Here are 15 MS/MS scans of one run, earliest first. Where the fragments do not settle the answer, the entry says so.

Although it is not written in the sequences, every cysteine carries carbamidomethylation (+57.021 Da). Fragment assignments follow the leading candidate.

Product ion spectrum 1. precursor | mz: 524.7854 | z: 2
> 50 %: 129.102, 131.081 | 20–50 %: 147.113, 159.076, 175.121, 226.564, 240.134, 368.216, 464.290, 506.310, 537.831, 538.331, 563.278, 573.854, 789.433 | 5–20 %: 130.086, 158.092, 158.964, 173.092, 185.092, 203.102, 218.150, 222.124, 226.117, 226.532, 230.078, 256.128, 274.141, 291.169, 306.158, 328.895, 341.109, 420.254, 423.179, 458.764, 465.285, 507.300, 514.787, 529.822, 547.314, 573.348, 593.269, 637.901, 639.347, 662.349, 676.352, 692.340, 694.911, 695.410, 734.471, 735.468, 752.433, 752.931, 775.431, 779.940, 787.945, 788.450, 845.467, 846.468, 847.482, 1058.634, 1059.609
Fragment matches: y1-H2O at 129.102; y1-NH3 at 130.086; y1 at 147.113; b2-H2O at 185.092; b2 at 203.102; b3-H2O at 256.128; b3 at 274.141; y3 at 291.169; y7 at 563.278; y8 at 662.349; y9 at 775.431; y10 at 846.468
Best candidate: TTALVGASGSGK
How sure: 0.90
Share of listed intensity explained: 24% | Bonds covered: 6 of 11 | Neutral mass: 1047.556 Da

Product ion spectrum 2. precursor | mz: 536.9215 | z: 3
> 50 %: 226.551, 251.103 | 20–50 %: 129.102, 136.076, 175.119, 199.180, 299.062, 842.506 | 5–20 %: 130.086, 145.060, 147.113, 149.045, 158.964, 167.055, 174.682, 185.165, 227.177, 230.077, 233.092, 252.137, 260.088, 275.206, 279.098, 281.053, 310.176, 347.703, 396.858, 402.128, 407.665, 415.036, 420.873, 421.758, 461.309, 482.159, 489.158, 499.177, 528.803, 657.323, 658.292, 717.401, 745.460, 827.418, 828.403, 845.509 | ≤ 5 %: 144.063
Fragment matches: y1-H2O at 129.102; y1-NH3 at 130.086; immonium Y at 136.076; y1 at 147.113; a2 at 251.103; int. SGD at 260.088; y2 at 275.206; b2 at 279.098; int. GDND at 402.128; y8++ at 421.758; y4 at 461.309; y13-NH3++ at 657.323; y7 at 745.460; y8 at 842.506
Best candidate: DYSGDNDPGVQSVKK
How sure: 0.90
Share of listed intensity explained: 45% | Bonds covered: 6 of 14 | Neutral mass: 1607.743 Da

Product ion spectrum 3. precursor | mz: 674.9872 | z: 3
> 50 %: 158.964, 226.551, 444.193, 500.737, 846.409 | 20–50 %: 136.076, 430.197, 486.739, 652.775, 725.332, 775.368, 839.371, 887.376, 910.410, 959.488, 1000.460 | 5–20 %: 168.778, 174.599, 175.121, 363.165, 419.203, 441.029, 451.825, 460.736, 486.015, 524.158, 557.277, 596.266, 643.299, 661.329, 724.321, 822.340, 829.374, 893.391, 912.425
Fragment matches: immonium Y at 136.076; y1 at 175.121; y6++ at 363.165; b7++ at 444.193; b8++ at 500.737; b9++ at 557.277; b5 at 596.266; y6-CH4SO at 661.329; b6 at 724.321; y6 at 725.332; y7-CH4SO at 775.368; y7-NH3 at 822.340; y7 at 839.371; y8-CH4SO at 846.409; b7 at 887.376; y8-NH3 at 893.391; y8 at 910.410; y9-CH4SO at 959.488; b8 at 1000.460
Best candidate: YTGHHQYLIANSNTTM[Oxidation]R
How sure: 0.99
Share of listed intensity explained: 57% | Bonds covered: 8 of 16 | Neutral mass: 2021.940 Da

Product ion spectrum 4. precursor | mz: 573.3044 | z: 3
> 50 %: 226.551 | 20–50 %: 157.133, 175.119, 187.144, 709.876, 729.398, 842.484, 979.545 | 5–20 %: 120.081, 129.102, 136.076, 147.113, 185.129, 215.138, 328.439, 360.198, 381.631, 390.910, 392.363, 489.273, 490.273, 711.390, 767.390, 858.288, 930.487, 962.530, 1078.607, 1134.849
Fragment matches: a2 at 157.133; y1 at 175.119; b2 at 185.129; y3 at 360.198; y8++ at 490.273; y13++ at 709.876; y6 at 729.398; y14++ at 767.390; y7 at 842.484; y8 at 979.545; y9 at 1078.607
Best candidate: IADGPDAVHIQQIGQR
How sure: 0.99
Share of listed intensity explained: 49% | Bonds covered: 8 of 15 | Neutral mass: 1716.891 Da

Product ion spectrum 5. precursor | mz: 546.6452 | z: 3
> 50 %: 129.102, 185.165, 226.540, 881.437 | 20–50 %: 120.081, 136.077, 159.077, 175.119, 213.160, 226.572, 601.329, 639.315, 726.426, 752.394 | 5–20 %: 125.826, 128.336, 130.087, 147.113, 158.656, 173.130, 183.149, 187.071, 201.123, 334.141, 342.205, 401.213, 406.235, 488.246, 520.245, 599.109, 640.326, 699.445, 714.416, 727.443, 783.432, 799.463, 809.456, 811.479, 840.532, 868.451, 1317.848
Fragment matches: y1 at 175.119; y3 at 401.213; y7++ at 406.235; y4 at 488.246; y5 at 601.329; y6 at 714.416; b6 at 726.426; b7-H2O at 809.456; y7 at 811.479
Best candidate: LREVVETPLLSPER
How sure: 0.99
Share of listed intensity explained: 18% | Bonds covered: 7 of 13 | Neutral mass: 1636.914 Da

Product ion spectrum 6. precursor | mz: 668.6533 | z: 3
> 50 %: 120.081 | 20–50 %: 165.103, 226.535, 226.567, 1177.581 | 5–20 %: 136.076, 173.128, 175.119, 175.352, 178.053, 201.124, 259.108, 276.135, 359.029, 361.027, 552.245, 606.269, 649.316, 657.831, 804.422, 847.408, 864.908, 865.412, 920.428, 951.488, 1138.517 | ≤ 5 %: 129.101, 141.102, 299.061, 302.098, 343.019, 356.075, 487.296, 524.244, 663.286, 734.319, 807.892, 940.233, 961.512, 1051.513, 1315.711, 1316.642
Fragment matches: immonium F at 120.081; y1 at 175.119; b2-NH3 at 259.108; b2 at 276.135; int. DDA at 302.098; y4 at 487.296; y11-NH3++ at 649.316; y11++ at 657.831; y7 at 804.422; y15++ at 864.908; y15++ isotope at 865.412; y16-NH3++ at 920.428; y8 at 951.488; y10 at 1177.581
Best candidate: FQDDAIHPEFSTEALQR
How sure: 0.90
Share of listed intensity explained: 48% | Bonds covered: 7 of 16 | Neutral mass: 2002.938 Da

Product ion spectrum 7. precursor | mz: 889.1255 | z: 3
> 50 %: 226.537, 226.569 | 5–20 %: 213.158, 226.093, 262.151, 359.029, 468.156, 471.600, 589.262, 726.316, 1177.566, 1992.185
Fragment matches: b2 at 213.158; y2 at 262.151; y5 at 589.262; y6 at 726.316; y22++ at 1177.566
Best candidate: IVVATTRPETMLGDTAIAVHPDDSR
How sure: 0.60
Neutral mass: 2664.355 Da

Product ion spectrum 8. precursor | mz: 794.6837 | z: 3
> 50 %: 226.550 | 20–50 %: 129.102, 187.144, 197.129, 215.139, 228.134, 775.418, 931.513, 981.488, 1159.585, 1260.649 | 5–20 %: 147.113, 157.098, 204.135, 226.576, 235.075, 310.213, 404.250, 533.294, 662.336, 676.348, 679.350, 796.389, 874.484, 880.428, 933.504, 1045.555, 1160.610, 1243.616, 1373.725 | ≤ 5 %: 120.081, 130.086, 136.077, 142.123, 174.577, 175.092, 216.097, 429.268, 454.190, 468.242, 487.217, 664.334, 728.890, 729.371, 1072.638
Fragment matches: immonium F at 120.081; a2 at 129.102; y1-NH3 at 130.086; immonium Y at 136.077; y1 at 147.113; b2 at 157.098; b3 at 228.134; y4 at 468.242; y6 at 676.348; y8 at 880.428; y9 at 981.488
Best candidate: GVAMSM[Oxidation]YNTDDSITGFAHSSFK
How sure: 0.55
Other candidates: GVAM[Oxidation]SMYNTDDSITGFAHSSFK, probability 0.35
Positional isomers that this scan does not fully resolve.
Neutral mass: 2381.029 Da
Likely also present: ITLTNNGVIEESLGK/2 at m/z 794.43, with y2 at 204.135; b2 at 215.139; y4 at 404.250; y5 at 533.294; y6 at 662.336; y7 at 775.418; y9 at 931.513; y10 at 1045.555; y12 at 1260.649; y13 at 1373.725

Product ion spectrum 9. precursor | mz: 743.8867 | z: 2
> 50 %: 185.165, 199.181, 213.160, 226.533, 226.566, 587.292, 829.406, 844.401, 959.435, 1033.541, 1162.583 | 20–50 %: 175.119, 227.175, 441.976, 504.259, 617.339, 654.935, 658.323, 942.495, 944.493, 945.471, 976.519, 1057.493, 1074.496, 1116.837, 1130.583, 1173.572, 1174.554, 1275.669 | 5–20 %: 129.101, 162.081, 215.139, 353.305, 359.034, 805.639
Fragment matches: y1 at 175.119; a2 at 199.181; b2 at 227.175; y5 at 587.292; y6 at 658.323; y7 at 844.401; y8 at 959.435
Best candidate: LITSIDWAPNSNR
How sure: 0.99
Share of listed intensity explained: 26% | Bonds covered: 6 of 12 | Neutral mass: 1485.759 Da
Likely also present: LVLEGPYVIQSNR/2 at m/z 744.41, with b2 at 213.160; y5 at 617.339; y8 at 976.519; y9 at 1033.541; y10 at 1162.583; y11 at 1275.669

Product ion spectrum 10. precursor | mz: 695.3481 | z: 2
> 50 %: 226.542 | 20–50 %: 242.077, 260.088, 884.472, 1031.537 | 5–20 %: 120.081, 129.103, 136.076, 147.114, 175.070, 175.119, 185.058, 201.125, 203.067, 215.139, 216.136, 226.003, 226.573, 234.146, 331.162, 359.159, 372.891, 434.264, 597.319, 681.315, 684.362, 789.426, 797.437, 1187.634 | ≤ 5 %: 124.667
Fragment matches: immonium F at 120.081; y1-H2O at 129.103; immonium Y at 136.076; y1 at 147.114; a2 at 175.070; b2-H2O at 185.058; int. SL at 201.125; b2 at 203.067; y2-H2O at 216.136; y2 at 234.146; b3-H2O at 242.077; b3 at 260.088; a4 at 331.162; b4 at 359.159; y4 at 434.264; y5 at 597.319; y6 at 684.362; y7 at 797.437; y8 at 884.472; y9 at 1031.537; y11 at 1187.634
Best candidate: DSGVFSLSYTVSK
How sure: 0.99
Share of listed intensity explained: 64% | Bonds covered: 10 of 12 | Neutral mass: 1388.682 Da

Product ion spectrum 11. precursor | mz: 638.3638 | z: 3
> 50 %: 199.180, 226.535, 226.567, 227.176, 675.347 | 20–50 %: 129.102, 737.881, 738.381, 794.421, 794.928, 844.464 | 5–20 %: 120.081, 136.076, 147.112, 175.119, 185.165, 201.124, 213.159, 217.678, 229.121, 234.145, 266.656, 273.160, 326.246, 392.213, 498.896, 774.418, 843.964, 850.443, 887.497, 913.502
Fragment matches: y1-H2O at 129.102; y1 at 147.112; int. LV-CO at 185.165; a2 at 199.180; int. LS at 201.124; int. LV at 213.159; b2 at 227.176; y2 at 234.145; b3 at 326.246; y4 at 392.213; y6 at 675.347; y14++ at 737.881; y14++ isotope at 738.381; y7 at 774.418; y15++ at 794.421; y15++ isotope at 794.928; y16++ at 843.964; y8 at 887.497
Best candidate: ILVLSGAEDKLVPWSASK
How sure: 0.99
Share of listed intensity explained: 57% | Bonds covered: 9 of 17 | Neutral mass: 1912.070 Da

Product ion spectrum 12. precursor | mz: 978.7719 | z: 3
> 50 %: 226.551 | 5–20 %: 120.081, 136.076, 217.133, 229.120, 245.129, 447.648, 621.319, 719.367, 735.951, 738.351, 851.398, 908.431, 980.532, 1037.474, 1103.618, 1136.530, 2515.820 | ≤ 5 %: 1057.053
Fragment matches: immonium F at 120.081; immonium Y at 136.076; y5 at 621.319; y8 at 908.431; y9 at 1037.474
Best candidate: ASPFPEDDKM[Oxidation]WTDVYVEGTEPAFMR
How sure: 0.60
Neutral mass: 2933.294 Da

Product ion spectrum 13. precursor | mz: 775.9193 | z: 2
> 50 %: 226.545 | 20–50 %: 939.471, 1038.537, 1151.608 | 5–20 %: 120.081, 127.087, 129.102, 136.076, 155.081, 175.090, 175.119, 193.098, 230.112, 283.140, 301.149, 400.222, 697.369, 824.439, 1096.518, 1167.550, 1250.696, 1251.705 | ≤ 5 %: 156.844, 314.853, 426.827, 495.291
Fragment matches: immonium F at 120.081; b2-H2O at 155.081; y1 at 175.119; int. TQ at 230.112; b3-H2O at 283.140; b3 at 301.149; b4 at 400.222; b5-H2O at 495.291; y6 at 824.439; y7 at 939.471; y8 at 1038.537; y9 at 1151.608; y10 at 1250.696; y10 isotope at 1251.705
Best candidate: ATQVLVDQFNFLR
How sure: 0.99
Share of listed intensity explained: 53% | Bonds covered: 6 of 12 | Neutral mass: 1549.824 Da

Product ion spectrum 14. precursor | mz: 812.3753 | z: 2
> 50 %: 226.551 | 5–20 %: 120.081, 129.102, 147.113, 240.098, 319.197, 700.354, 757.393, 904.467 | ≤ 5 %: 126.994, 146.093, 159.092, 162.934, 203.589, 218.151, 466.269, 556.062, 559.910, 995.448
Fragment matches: immonium F at 120.081; y1-H2O at 129.102; y1 at 147.113; y2 at 218.151; b2-NH3 at 240.098; y3 at 319.197; y4 at 466.269; y7 at 757.393; y8 at 904.467
Best candidate: QQDNSFFGSFFTAK
How sure: 0.99
Share of listed intensity explained: 31% | Bonds covered: 6 of 13 | Neutral mass: 1622.736 Da

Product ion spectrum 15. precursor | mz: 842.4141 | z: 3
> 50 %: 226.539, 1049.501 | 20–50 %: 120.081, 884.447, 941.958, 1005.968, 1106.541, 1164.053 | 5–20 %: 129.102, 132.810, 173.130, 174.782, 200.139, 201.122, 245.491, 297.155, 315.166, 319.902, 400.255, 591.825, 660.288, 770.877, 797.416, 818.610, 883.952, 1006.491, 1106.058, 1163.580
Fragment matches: immonium F at 120.081; a2 at 173.130; b2 at 201.122; b3-H2O at 297.155; b3 at 315.166; y7 at 797.416; y15++ at 883.952; y17++ at 1005.968; y18++ at 1049.501; y19++ at 1106.058
Best candidate: VTNISEDVQENDLRDLFGTFGR
How sure: 0.90
Share of listed intensity explained: 38% | Bonds covered: 6 of 21 | Neutral mass: 2524.220 Da

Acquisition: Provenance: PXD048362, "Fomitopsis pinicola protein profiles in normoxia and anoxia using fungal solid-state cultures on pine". Origin (species): Fomitopsis pinicola. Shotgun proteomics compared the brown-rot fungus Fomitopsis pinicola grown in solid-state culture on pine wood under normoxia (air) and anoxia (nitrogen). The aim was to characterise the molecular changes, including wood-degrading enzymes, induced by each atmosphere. Proteins were digested with trypsin. The instrument was Orbitrap Exploris 480.